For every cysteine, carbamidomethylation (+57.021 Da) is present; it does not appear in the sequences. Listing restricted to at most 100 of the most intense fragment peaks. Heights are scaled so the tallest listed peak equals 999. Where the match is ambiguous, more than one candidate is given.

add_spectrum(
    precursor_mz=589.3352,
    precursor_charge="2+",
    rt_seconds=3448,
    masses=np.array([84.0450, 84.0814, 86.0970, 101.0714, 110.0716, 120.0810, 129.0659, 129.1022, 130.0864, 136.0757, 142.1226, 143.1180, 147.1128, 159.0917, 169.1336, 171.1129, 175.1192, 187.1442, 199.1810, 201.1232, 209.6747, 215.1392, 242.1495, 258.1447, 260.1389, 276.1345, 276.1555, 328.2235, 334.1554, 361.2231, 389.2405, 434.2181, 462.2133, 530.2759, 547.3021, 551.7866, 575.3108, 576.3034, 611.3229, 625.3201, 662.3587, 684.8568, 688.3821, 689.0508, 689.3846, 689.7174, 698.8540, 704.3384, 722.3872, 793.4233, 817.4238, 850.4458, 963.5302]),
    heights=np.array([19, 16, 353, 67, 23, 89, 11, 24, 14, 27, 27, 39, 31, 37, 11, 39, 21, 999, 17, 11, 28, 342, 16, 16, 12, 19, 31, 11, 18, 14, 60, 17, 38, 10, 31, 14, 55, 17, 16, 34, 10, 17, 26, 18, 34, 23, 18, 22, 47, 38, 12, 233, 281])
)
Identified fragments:
y1 +K	147.1128
y2 +E	276.1555
y3 +L	389.2405
y5 +FW	722.3872
y6 +A	793.4233
y7 +G	850.4458
y8 +I	963.5302
b2 +TI	215.1392
b3 +I	328.2235
y1-H2O	129.1022
y1-NH3	130.0864
y2-H2O	258.1447
a2	187.1442
int GA-CO	101.0714
int GA	129.0659
int IG-CO	143.1180
int IG	171.1129
int IGA	242.1495
int GAF	276.1345
int FW	334.1554
int GAFW	462.2133
imm. E-H2O	84.0450
imm. K-NH3	84.0814
imm. L/I	86.0970
imm. F	120.0810
imm. W	159.0917
Assignment: TIIGAFWLEK 99%
Modified residues: none
Molecular formula: C58H88N12O14
Calculated monoisotopic mass: 1176.6543 Da
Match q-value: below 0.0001
Protein match: GDP-mannose pyrophosphatase (H16_A1065, Q0KCR5)
Location: 184-193
Protein's organism: Cupriavidus necator
Observed mass: 1176.656 Da
Order not fixed by the main ion series: T1-I2, F6-W7

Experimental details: Species: Cupriavidus necator H16. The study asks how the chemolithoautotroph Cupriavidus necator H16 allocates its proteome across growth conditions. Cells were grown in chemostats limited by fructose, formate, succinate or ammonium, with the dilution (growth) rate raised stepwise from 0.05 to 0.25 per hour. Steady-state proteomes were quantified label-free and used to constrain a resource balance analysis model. The enzyme used for digestion was trypsin. Which instrument and fragmentation? Q Exactive HF and HCD.